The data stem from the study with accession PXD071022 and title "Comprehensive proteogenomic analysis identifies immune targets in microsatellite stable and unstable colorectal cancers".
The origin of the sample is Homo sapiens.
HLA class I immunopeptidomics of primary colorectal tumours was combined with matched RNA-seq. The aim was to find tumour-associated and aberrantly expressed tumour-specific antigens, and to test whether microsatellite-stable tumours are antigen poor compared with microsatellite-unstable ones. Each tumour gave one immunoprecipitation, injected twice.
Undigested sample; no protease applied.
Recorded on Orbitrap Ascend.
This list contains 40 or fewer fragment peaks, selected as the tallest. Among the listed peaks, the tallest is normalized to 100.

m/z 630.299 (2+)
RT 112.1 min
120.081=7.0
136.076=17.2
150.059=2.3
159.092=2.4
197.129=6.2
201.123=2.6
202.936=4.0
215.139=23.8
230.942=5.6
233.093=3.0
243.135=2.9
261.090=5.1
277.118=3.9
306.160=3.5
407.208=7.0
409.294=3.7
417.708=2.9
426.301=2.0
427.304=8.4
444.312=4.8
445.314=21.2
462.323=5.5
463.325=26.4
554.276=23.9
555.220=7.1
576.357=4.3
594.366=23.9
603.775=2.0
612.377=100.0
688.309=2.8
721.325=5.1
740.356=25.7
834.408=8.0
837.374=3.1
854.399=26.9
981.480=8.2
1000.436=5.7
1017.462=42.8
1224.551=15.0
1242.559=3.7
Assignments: {"120.081": "F immonium", "136.076": "Y immonium", "150.059": "y(1)", "159.092": "W immonium", "215.139": "a(2)", "243.135": "b(2)", "306.160": "y(2)", "407.208": "y(3)", "554.276": "y(4)", "688.309": "b(5)-18", "740.356": "y(5)", "837.374": "y(6)-17", "854.399": "y(6)", "1000.436": "y(7)-17", "1017.462": "y(7)"}
Shortlist:
#1 EIYNWFTRM | firm
Formula: C59H82N14O15S | Monoisotopic mass: 1258.5805 Da | Share of listed intensity explained: 41% | Cleavages seen: 7 of 8 | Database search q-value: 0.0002 | Precursor neutral mass: 1258.583 Da | Order not shown by the fragments: E1-I2